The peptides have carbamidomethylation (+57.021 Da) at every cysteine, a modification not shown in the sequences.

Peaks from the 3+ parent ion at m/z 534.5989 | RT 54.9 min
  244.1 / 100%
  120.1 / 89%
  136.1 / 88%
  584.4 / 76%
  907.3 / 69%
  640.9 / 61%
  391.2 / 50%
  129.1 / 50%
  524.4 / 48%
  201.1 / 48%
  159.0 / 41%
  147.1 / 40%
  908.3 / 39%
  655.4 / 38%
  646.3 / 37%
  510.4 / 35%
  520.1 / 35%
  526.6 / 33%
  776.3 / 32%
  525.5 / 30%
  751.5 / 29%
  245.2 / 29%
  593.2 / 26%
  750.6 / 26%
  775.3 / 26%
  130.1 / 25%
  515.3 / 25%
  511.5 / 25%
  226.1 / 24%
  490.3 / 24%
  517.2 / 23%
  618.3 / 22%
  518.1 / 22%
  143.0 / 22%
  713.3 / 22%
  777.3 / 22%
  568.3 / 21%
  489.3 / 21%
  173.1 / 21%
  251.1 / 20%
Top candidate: TGYIDYDKLAESAR (confidence 0.99)
Mods: none; Formula: C70H108N18O25; Theoretical neutral mass: 1600.7733 Da; Mass error: +1.0 ppm; Matched intensity: 25%; Bonds covered: 5 of 13; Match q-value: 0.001; Source protein: Serine hydroxymethyltransferase (A0A913XLG8); Location: 170-183; Observed mass: 1600.775 Da; Order not shown by the fragments: T1-G2, D5-Y6, D7-K8, L9-R14
Peak identities:
136.1  Imm-Y
159.0  b2
515.3  y5-H2O
526.6  y9 2+ or b9-H2O 2+
584.4  y10 2+
640.9  y11 2+
646.3  y6
713.3  b6

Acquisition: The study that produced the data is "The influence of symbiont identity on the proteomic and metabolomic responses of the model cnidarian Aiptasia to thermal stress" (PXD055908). Sample source (organism): Exaiptasia diaphana. Enzyme used for proteolysis: trypsin. MS instrument: Orbitrap Fusion Lumos | fragmentation: HCD. Fragment masses are of low resolution, good to about 0.5 m/z.